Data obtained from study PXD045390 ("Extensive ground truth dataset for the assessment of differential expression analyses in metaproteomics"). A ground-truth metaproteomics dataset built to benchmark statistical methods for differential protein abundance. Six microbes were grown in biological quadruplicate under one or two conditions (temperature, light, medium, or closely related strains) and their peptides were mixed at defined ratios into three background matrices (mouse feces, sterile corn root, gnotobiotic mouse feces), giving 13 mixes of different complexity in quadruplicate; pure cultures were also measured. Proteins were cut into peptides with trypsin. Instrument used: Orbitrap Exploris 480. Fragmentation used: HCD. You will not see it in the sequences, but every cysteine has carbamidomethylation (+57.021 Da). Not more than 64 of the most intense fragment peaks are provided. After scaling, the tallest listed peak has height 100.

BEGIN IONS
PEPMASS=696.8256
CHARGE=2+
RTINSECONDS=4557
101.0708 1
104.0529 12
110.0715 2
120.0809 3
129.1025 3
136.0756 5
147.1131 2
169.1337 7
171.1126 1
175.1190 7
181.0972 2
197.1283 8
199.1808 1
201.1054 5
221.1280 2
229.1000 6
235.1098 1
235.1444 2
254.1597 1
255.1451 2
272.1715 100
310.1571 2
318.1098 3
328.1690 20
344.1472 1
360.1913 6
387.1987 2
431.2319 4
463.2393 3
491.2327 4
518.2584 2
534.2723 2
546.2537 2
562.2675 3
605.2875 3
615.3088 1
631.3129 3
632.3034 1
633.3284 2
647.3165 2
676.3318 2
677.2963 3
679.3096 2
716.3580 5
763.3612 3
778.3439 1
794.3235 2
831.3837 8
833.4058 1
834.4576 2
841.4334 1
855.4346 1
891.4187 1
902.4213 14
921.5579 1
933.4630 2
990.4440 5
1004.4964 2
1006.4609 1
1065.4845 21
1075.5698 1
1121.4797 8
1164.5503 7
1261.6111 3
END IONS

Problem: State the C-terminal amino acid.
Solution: It is arginine (R).

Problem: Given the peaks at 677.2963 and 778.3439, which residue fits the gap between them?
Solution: The step is 101.0476; threonine (T) has residue mass 101.0477 and matches it.

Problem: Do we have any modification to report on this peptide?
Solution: No modifications to list.

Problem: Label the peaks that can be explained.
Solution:
104.0529 M immonium
136.0756 Y immonium
169.1337 internal-PV-CO
175.1190 y1
197.1283 internal-PV
201.1054 a2
229.1000 b2
235.1098 internal-YA
254.1597 y2-H2O
255.1451 y2-NH3
272.1715 y2
310.1571 b3-H2O
328.1690 b3
344.1472 internal-LDD
360.1913 internal-PVY
387.1987 y3
431.2319 internal-PVYA
463.2393 a4
491.2327 b4
534.2723 a5
546.2537 internal-PVYAD
562.2675 b5
615.3088 y5
631.3129 y11²⁺
677.2963 b6
716.3580 y6
778.3439 b7
831.3837 y7
902.4213 y8
1006.4609 b9
1065.4845 y9
1121.4797 b10
1164.5503 y10
1261.6111 y11

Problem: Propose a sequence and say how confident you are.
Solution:
1) MPVYADTLDDPR (confident)

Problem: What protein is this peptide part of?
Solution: Hemolysin-like protein (RL0392, Q1MMB9, Rhizobium johnstonii), residues 124 to 135 (shared; other genes: 15).